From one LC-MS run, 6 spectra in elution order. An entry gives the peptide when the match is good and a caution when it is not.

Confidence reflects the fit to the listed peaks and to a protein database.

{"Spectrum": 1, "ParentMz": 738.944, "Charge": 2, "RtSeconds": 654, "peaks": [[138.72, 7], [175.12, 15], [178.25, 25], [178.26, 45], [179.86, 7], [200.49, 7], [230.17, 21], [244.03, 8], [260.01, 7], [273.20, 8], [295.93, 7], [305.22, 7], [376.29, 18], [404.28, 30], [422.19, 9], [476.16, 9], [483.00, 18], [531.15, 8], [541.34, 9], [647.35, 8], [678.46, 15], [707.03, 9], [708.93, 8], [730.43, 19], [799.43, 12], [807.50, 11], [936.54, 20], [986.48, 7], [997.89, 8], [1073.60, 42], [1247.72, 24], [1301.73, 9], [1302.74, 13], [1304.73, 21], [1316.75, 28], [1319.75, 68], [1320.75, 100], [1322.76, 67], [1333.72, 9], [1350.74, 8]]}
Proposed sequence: [TMTpro]-VHEEAK[TMTpro]R, probability 99%
Chemical formula: C52[13C]14H111N15[15N]4O18
Stretches of unproven order: A5-K6
Explained peaks: 175.12 y1 | 305.22 whole tag | 376.29 a1 | 404.28 b1 | 541.34 b2 | 678.46 y3 | 730.43 prec-NH3++ | 799.43 b4 | 807.50 y4 | 936.54 y5 | 1073.60 y6

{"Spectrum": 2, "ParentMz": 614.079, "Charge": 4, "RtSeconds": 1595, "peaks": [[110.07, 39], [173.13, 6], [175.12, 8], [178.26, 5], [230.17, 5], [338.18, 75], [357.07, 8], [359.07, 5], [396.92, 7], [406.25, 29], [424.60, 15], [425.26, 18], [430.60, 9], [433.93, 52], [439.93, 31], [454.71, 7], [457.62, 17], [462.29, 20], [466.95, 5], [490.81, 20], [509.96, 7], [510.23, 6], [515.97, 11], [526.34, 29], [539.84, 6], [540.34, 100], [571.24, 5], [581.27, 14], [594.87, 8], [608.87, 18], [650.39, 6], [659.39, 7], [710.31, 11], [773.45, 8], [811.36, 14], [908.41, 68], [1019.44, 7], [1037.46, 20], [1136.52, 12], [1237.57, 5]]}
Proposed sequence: [TMTpro]-K[TMTpro]ADGVHTVEPTEAGDYR, probability 99%
Chemical formula: C94[13C]14H171N25[15N]4O35
Stretches of unproven order: K1-D3, G14-D15
Explained peaks: 110.07 imm. H | 175.12 y1 | 338.18 y2 | 406.25 b6+++ | 439.93 b7+++ | 454.71 y8++ | 462.29 b3++ | 490.81 b4++ | 510.23 y4 | 515.97 b9+++ | 540.34 b5++ | 571.24 PTEAGD internal | 581.27 y5 | 608.87 b6++ | 650.39 b7-H2O++ | 659.39 b7++ | 710.31 y6 | 773.45 b9++ | 811.36 y7 | 908.41 y8 | 1019.44 y9-H2O | 1037.46 y9 | 1136.52 y10 | 1237.57 y11

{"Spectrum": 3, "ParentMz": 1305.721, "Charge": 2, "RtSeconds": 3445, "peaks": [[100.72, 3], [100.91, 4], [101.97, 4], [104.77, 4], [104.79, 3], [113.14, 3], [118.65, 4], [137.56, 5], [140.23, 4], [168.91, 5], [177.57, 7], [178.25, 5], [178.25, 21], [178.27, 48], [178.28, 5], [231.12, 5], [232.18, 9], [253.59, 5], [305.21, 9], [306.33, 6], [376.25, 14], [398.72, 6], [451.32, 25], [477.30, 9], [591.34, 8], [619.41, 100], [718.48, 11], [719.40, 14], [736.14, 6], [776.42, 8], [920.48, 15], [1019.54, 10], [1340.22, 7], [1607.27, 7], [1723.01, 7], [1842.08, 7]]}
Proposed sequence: [TMTpro]-ATNQGGSVSGTASLEVEVPAK[TMTpro], probability 99%
Chemical formula: C99[13C]14H190N26[15N]4O39
Stretches of unproven order: G6-S7, S9-E17, P19-A20
Explained peaks: 305.21 whole tag | 376.25 b1 | 451.32 y1 | 477.30 b2 | 591.34 b3 | 619.41 y3 | 718.48 y4 | 719.40 b4 | 776.42 b5 | 920.48 b7 | 1019.54 b8

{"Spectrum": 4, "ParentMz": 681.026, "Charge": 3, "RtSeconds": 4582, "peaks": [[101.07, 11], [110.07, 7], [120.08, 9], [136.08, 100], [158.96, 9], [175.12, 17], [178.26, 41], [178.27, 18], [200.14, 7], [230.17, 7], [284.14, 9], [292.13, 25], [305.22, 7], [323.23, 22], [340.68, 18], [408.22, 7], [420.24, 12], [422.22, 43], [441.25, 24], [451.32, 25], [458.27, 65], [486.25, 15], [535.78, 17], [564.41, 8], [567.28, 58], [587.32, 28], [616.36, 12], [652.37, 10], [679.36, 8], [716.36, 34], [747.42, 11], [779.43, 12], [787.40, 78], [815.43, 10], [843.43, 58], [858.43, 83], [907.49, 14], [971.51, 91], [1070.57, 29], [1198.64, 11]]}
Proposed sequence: [TMTpro]-DM[Oxidation]LYQVLAAEEPSVR, probability 99%
Chemical formula: C83[13C]7H146N20[15N]2O29S
Stretches of unproven order: L3-Y4, Q5-L7, P12-V14
Explained peaks: 101.07 imm. Q | 136.08 imm. Y | 175.12 y1 | 292.13 YQ internal | 305.22 whole tag | 420.24 b1 | 441.25 y4-NH3 | 458.27 y4 | 567.28 b2 | 587.32 y5 | 616.36 b3-CH4SO | 652.37 a3 | 716.36 y6 | 779.43 b4-CH4SO | 787.40 y7 | 815.43 a4 | 843.43 b4 | 858.43 y8 | 907.49 b5-CH4SO | 1198.64 y11

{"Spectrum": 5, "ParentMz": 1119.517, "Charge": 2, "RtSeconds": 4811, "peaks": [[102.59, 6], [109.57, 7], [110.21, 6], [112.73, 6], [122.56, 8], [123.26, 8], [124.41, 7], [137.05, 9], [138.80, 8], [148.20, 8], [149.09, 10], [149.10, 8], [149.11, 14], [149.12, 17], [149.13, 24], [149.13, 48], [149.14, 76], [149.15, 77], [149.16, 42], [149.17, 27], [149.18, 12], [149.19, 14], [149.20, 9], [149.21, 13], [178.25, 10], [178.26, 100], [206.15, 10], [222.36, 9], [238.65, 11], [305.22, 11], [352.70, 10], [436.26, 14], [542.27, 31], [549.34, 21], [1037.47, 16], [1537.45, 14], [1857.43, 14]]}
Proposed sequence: [TMTpro]-MLYDMENPPADDYFGR, probability 90%
Chemical formula: C93[13C]7H145N21[15N]2O31S2
Stretches of unproven order: Y3-N7, P8-D12, Y13-R16
Explained peaks: 305.22 whole tag | 436.26 b1 | 542.27 y4 | 549.34 b2 | 1037.47 y9

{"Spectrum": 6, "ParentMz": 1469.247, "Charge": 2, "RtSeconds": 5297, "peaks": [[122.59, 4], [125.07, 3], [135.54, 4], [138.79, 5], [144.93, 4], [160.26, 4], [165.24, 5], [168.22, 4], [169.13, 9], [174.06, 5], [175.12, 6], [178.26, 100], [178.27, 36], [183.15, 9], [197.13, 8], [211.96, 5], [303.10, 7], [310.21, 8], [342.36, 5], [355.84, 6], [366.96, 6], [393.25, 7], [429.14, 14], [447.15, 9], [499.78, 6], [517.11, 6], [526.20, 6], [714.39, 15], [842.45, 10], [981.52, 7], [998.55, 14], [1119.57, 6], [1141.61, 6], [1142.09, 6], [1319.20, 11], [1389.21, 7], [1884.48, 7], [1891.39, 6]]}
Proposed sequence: [Acetyl]-MEGSPIPVLTVPTAPYEDQRPTGGGGLR, probability 60% / other, probability 40%
Explained peaks: 174.06 b1 | 175.12 y1 | 303.10 b2 | 310.21 IPV internal | 429.14 b4-H2O | 447.15 b4 | 526.20 b5-H2O | 714.39 y8 | 981.52 y10-NH3 | 998.55 y10

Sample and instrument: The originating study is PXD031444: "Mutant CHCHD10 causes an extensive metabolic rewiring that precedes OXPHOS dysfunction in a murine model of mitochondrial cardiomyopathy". The sample was sourced from Mus musculus. The study asks how mutant CHCHD10 drives metabolic rewiring and the mitochondrial integrated stress response in the heart before bioenergetic failure. Heart tissue from CHCHD10 knock-in mutant mice and wild-type controls was profiled by proteomics. Recorded for this sample: material: heart. Protein digestion was performed with trypsin. Instrument: Orbitrap Fusion Lumos; fragmentation: HCD.